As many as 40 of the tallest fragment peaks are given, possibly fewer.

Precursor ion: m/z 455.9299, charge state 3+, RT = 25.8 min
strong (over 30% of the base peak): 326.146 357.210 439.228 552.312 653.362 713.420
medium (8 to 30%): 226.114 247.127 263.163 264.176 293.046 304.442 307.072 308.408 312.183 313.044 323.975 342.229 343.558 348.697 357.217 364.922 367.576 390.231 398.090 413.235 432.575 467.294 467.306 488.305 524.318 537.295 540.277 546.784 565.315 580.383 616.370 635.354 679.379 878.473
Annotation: {"247.13": "y2+", "488.31": "y4+", "616.37": "y5+", "713.42": "y6+", "357.21": "y6++", "326.15": "b3+", "439.23": "b4+", "552.31": "b5+", "653.36": "b6+", "878.47": "b8+", "348.70": "y6-NH3++", "635.35": "b6-H2O+", "524.32": "a5+", "467.29": "int PQKL", "580.38": "int PQKLL"}
Call: STHILTPQKLLD
Posterior probability: 99%
Modifications: none | Molecular formula: C61H104N16O19 | Calculated monoisotopic mass: 1364.7664 Da | Precursor error: +1.1 ppm | Taxon: Mus musculus | Observed mass: 1364.768 Da

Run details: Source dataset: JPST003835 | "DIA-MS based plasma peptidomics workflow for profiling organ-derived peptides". Taxonomy: Mus musculus. Recorded for this sample: material: cerebellum; extract: endogenous peptide extract. Which protease was used? None; the peptides were measured undigested. Which instrument? timsTOF HT.